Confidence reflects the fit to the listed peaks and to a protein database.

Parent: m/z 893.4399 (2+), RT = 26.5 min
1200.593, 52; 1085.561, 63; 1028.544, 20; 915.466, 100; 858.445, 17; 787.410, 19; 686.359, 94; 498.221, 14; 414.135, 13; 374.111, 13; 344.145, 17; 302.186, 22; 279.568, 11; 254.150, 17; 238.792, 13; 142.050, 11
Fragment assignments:
y9 787.410
y10 +A 858.445
y11 +G 915.466
y12 +L 1028.544
y13 +G 1085.561
b3-H2O 254.150
b5-H2O 498.221
VED internal 344.145
Peptide call: ATVEDANGLGAAPTAASGGR 0.90
PTMs: none
Precursor error: -0.0 ppm
Explained intensity: 54%
Protein: Uncharacterized protein (PTTT1_LOCUS9472, A0A8J9TG14)
Stretches of unproven order: A1-N7, A12-R20

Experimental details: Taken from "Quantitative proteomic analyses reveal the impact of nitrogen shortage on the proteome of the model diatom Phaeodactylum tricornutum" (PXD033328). The sample originates from Phaeodactylum tricornutum. Sample conditions: strain: Pt1 CCMP2561; material: cells; time: 7 days. The peptides result from digestion with trypsin. The mass spectrometer used was Q Exactive HF, with HCD as the fragmentation method.